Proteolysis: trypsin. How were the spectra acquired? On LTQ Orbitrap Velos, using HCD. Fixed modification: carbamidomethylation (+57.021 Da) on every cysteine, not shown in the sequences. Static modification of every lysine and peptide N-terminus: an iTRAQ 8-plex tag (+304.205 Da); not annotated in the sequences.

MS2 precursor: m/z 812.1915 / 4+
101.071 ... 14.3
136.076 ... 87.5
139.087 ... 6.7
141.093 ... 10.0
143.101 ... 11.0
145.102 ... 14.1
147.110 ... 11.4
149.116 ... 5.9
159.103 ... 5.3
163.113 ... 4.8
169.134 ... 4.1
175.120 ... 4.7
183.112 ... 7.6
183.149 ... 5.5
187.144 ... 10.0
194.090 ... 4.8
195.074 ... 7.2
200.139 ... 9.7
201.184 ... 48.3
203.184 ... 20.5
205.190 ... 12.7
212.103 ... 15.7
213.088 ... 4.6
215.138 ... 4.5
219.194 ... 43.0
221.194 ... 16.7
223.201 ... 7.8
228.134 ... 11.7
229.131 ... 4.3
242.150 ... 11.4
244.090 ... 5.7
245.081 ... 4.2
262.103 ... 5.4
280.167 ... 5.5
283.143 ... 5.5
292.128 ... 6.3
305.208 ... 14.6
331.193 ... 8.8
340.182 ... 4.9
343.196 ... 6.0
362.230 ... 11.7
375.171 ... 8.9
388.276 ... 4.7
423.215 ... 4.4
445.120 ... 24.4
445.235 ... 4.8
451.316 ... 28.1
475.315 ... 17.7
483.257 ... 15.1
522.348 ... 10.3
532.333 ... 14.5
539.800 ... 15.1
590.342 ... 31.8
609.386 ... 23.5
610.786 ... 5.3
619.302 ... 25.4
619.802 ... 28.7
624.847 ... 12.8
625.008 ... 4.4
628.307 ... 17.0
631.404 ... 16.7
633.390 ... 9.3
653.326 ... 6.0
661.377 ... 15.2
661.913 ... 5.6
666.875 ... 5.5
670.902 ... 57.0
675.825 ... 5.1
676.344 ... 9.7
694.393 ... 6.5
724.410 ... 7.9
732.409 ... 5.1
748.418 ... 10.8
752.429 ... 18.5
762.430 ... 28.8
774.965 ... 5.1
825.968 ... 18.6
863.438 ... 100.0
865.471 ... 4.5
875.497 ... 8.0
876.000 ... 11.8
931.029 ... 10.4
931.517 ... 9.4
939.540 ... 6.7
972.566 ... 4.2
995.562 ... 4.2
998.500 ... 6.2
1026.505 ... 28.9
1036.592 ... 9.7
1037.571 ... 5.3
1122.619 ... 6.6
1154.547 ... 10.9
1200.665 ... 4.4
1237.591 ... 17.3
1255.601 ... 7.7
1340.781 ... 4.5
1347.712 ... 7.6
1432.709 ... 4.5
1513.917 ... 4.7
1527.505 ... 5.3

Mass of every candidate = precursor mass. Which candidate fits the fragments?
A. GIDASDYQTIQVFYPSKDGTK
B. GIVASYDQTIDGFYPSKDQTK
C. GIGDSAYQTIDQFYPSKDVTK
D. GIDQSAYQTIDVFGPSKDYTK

A, sequence GIDASDYQTIQVFYPSKDGTK. Totals of matched b and y ions: 19 for A, 4 for B, 5 for C and 8 for D.

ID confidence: 99%
Peak annotations:
Q immonium	101.071
Y immonium	136.076
int. TI-CO	187.144
int. QV-CO	200.139
int. TI	215.138
int. QV	228.134
int. IQ	242.150
int. YQ	292.128
whole tag	305.208
int. QTI	343.196
b1	362.230
y1	451.316
b2	475.315
b3	590.342
y3	609.386
a4	633.390
b4	661.377
y7(2+)	670.902
y4	724.410
int. PSKD	732.409
b5	748.418
y8(2+)	752.429
y9(2+)	825.968
b6	863.438
y10(2+)	875.497
y10(2+)+i	876.000
y11-NH3(2+)	931.029
y11-NH3(2+)+i	931.517
y11(2+)	939.540
a7	998.500
b7	1026.505
y13-H2O(2+)	1037.571
b8	1154.547
b9-H2O	1237.591
b9	1255.601
y7	1340.781
b19(2+)	1347.712